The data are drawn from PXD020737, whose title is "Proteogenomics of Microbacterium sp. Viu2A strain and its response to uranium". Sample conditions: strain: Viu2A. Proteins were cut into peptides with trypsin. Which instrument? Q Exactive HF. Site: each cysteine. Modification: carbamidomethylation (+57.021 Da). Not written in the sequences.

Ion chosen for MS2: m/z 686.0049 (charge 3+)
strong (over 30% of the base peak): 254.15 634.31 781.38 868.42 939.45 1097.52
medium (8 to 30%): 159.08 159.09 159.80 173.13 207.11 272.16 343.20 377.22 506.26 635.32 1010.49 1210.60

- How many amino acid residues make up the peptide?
  Length: 19 residues.

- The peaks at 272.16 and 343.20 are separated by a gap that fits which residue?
  The gap is 71.04, which matches alanine (A), residue mass 71.04.

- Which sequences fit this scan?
  ASLATESWLSAASFQETTR [high]

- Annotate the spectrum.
  - 868.42: y7
- 1097.52: y10
- 634.31: y5
- 939.45: y8
- 781.38: y6
- 254.15: b3-H2O
- 1010.49: y9
- 272.16: b3
- 506.26: y4
- 377.22: y3
- 159.09: Imm-W
- 1210.60: y11
- 343.20: b4
- 159.08: b2